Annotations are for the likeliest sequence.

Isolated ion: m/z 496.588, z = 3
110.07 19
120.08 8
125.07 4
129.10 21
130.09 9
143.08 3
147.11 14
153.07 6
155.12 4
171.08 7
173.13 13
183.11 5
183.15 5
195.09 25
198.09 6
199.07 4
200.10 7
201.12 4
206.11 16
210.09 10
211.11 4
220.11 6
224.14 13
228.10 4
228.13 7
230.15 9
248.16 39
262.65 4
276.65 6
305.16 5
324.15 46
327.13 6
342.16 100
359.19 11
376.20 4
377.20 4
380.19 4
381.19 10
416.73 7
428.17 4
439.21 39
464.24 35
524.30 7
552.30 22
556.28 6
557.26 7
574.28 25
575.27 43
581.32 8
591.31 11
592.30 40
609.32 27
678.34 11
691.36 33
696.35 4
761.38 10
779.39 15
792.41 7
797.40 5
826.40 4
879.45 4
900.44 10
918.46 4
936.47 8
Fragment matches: 147.11 y1 +K | 248.16 y2 +T | 377.20 y3 +E | 464.24 y4 +S | 592.30 y5 +Q | 691.36 y6 +V | 792.41 y7 +T | 879.45 y8 +S | 936.47 y9 +G | 195.09 b2 +HG | 342.16 b3 +F | 439.21 b4 +P | 220.11 b4^2 | 552.30 b5 +L | 276.65 b5^2 | 609.32 b6 +G | 305.16 b6^2 | 696.35 b7 +S | 797.40 b8 +T | 129.10 y1-H2O | 130.09 y1-NH3 | 230.15 y2-H2O | 359.19 y3-H2O | 574.28 y5-H2O | 575.27 y5-NH3 | 918.46 y9-H2O | 324.15 b3-H2O | 591.31 b6-H2O | 678.34 b7-H2O | 779.39 b8-H2O | 524.30 a5 | 581.32 a6 | 173.13 int TV-CO | 183.11 int TV-H2O | 201.12 int TV | 228.13 int VQ | 110.07 imm H | 120.08 imm F
Best hit: HGFPLGSTVQSETK
Estimated confidence: 99%
Molecular formula: C65H102N18O22; Theoretical neutral mass: 1486.7416 Da; Explained intensity: 81%; Bonds covered: 12 of 13; Protein: Guanylate-binding protein 6 (GBP6, Q6ZN66); Protein positions: 63-76; Taxon: Homo sapiens; Observed mass: 1486.742 Da; Order not shown by the fragments: H1-G2

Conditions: Sample organism: Homo sapiens. Fragmentation: HCD.